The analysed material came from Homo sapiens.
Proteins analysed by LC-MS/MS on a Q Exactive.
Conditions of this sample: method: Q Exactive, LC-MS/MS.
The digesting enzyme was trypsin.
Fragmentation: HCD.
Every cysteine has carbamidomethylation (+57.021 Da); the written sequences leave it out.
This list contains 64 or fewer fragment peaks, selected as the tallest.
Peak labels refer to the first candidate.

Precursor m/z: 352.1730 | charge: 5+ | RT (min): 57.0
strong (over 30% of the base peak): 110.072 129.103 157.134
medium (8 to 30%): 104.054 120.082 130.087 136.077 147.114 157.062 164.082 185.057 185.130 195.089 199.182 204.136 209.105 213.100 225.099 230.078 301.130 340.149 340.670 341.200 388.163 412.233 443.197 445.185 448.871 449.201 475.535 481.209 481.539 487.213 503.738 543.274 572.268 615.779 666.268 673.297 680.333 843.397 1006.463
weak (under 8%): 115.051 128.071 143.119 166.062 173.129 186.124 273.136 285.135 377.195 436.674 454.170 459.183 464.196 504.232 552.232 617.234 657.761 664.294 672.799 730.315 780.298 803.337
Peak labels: 104.054 (immonium M) | 110.072 (immonium H) | 129.103 (y1-H2O) | 130.087 (y1-NH3) | 136.077 (immonium Y) | 147.114 (y1) | 157.134 (a2) | 185.130 (b2) | 186.124 (y2-H2O) | 195.089 (int HG) | 204.136 (y2) | 209.105 (int AH) | 225.099 (int SH) | 230.078 (int NN(+0.98)) | 273.136 (int HY-CO) | 301.130 (int HY) | 340.670 (y6++) | 388.163 (int SHY) | 412.233 (y4) | 454.170 (int NN(+0.98)SH) | 464.196 (int HYY) | 487.213 (y12+++) | 503.738 (y8++) | 543.274 (y5) | 572.268 (y9++) | 615.779 (y10++) | 680.333 (y6) | 730.315 (y12++) | 843.397 (y7) | 1006.463 (y8)
Match: ALLNN(+0.98)SHYYHMAHGK
Confidence: uncertain
Other contenders: ALLN(+0.98)NSHYYHMAHGK [uncertain]
From protein: Dihydrolipoyl dehydrogenase, mitochondrial (DLD, P09622)
Location: 90-104
Precursor neutral mass: 1755.829 Da